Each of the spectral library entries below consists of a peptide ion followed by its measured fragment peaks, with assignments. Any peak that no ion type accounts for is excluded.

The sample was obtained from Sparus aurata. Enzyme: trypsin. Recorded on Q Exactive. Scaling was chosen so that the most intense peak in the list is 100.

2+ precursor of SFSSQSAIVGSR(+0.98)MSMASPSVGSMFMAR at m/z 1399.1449
1082.507;100 y10
1890.824;61 y18
1169.539;58 y11
1458.646;43 y14
799.355;42 y7
1589.686;42 y15
1240.578;36 y12
1989.895;33 y19
1873.798;29 y18-NH3
677.284;21 b7-H2O
1371.617;21 y13
1972.872;20 y19-NH3
808.380;15 b8
695.295;14 b7
790.369;14 b8-H2O
303.129;12 internal SSQ
2102.989;12 y20
1833.802;11 y17
907.446;11 b9
285.118;10 internal SSQ-H2O
524.263;10 y4
1746.769;10 y16
519.219;9 b5-H2O
246.155;9 y2
322.139;9 b3
207.112;9 a2
216.097;8 internal SQ
898.424;8 y8
537.227;7 b5
606.250;7 b6-H2O
889.441;7 b9-H2O
377.194;7 y3
742.329;7 y6
1816.768;6 y17-NH3
235.107;6 b2
272.159;6 internal SAI
964.469;6 b10
375.165;5 internal VGSM
2085.944;5 y20-NH3
985.456;5 y9
Reliability: fairly high

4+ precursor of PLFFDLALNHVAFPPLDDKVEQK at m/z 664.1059
183.148;100 a2
584.810;78 b10^2
211.143;59 b2
1168.614;38 b10
1071.563;38 y9
201.122;34 internal DL-CO
229.117;27 internal DL
669.860;26 b12^2
861.425;22 y7
358.210;16 b3
233.164;14 internal LF-CO
536.284;13 y9^2
503.280;13 y4
631.373;13 y5
410.169;12 internal FFD
634.341;12 b11^2
743.396;10 b13^2
974.509;10 y8
373.699;10 y6^2
258.143;10 y2-NH3
1387.721;9 y12+i
386.201;9 y3-H2O
257.159;8 y2-H2O
538.246;8 internal PPLDD
1386.713;8 y12
275.169;8 y2
404.212;7 y3
666.342;7 internal PPLDDK
620.300;7 b5
326.170;7 internal PLD
423.221;7 internal PPLD
569.290;7 internal PLDDK
300.154;7 internal DLA
261.158;6 internal LF
263.101;6 internal FD
Reliability: high

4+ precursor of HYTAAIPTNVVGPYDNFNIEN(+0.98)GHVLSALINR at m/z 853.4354
657.331;100 b6
969.473;30 b9
1194.653;26 y11
1323.696;25 y12
544.248;24 b5
295.138;23 internal PTN-H2O
786.478;23 y7
930.951;22 b17^2
1079.626;22 y10
1122.551;21 y20^2
673.395;21 y6
534.774;21 b10^2
1094.541;21 y19^2+i
313.149;20 internal PTN
1068.542;14 b10
301.128;14 b2
1172.587;14 y21^2+i
1094.040;13 y19^2
629.337;12 a6
412.216;12 internal PTNV
885.546;12 y8
964.483;10 y17^2+i
729.695;10 y19^3
1550.823;9 y14
1114.044;9 y20-NH3^2
1436.780;9 y13
289.160;9 y2
476.235;8 b9-H2O^2
639.323;8 b6-H2O
402.243;8 y3
515.328;8 y4
1172.083;8 y21^2
963.981;8 y17^2
837.419;7 b8-H2O
1224.632;7 b12
586.364;7 y5
376.146;6 internal PYD
855.434;6 b8
433.169;6 internal GPYD
597.829;6 y11^2
906.472;6 y16^2
Reliability: high